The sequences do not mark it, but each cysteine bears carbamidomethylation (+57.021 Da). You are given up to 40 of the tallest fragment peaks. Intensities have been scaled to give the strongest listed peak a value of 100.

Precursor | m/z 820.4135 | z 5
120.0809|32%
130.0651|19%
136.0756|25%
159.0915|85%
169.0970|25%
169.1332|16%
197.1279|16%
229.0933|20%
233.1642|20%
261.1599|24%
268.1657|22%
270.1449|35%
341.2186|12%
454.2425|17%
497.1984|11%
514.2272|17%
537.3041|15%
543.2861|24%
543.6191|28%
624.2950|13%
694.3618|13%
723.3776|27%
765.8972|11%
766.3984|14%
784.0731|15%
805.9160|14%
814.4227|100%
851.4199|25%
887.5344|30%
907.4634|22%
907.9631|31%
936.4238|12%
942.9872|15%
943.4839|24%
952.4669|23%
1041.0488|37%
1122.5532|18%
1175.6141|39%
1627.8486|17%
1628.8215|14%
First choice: LFATEATSDWLNANNVPATPVAWPSQEGQNPSLSSIRK with an M+1 precursor
ID confidence: tentative, 50%
Alternative assignments: none
Precursor neutral mass: 4097.031 Da (M+1 peak)
Annotated peaks: 887.5344 -> y8; 765.8972 -> y14++; 1627.8486 -> y15; 814.4227 -> y15++; 543.2861 -> y15+++; 907.4634 -> y16++; 942.9872 -> y17++; 1041.0488 -> y19++; 694.3618 -> y19+++; 1175.6141 -> y22++; 784.0731 -> y22+++; 261.1599 -> b2; 936.4238 -> b9; 805.9160 -> y15-NH3++; 233.1642 -> a2; 169.0970 -> int PA; 169.1332 -> int VP-CO; 197.1279 -> int VP; 229.0933 -> int NN; 268.1657 -> int VPA; 270.1449 -> int PAT; 454.2425 -> int PVAW; 537.3041 -> int PATPVA; 120.0809 -> imm F; 159.0915 -> imm W; 543.6191 -> y15+++ isotope; 766.3984 -> y14++ isotope; 907.9631 -> y16++ isotope; 943.4839 -> y17++ isotope

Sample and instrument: Biological source: Homo sapiens. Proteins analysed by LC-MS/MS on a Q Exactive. Experimental condition: method: Q Exactive, LC-MS/MS. Proteins were cut into peptides with trypsin. Note that fragmentation was by HCD.